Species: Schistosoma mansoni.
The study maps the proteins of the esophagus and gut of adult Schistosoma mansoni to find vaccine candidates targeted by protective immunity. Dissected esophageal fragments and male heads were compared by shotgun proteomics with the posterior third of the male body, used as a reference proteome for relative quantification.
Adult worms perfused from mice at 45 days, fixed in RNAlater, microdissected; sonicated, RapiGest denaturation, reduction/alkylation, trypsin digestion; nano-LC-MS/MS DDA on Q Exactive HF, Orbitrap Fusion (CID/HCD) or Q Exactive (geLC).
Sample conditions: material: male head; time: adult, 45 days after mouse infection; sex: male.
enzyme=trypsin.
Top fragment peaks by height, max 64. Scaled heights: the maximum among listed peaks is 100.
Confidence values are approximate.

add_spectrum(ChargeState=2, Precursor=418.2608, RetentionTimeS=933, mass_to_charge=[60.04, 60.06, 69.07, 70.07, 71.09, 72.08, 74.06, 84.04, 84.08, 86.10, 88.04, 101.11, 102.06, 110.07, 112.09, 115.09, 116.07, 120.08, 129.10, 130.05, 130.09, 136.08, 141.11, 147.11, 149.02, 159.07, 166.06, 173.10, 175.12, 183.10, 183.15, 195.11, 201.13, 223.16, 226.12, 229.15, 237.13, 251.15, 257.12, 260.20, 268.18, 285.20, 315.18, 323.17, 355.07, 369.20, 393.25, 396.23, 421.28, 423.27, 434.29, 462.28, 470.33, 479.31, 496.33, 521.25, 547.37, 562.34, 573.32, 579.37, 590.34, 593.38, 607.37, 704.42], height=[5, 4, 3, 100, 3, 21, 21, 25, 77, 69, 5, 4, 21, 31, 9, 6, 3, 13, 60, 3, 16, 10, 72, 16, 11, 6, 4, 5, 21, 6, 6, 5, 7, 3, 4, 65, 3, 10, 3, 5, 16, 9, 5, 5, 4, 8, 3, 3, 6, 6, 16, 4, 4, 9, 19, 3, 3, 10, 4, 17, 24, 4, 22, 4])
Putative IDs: {"KRPPQPL": "85%"}
Mass error: -0.6 ppm; Bond coverage: 4 of 6; Observed mass: 834.507 Da; Termini: one end was not made by the enzyme; Stretches of unproven order: K1-R2
Assignments: {"229.15": "y2", "285.20": "b2", "479.31": "b4", "607.37": "b5", "704.42": "b6", "268.18": "b2-NH3", "462.28": "b4-NH3", "590.34": "b5-NH3", "101.11": "a1", "579.37": "a5", "323.17": "internal PPQ", "70.07": "imm P", "84.04": "imm Q-NH3", "84.08": "imm K-NH3", "86.10": "imm L/I", "112.09": "imm R-NH3"}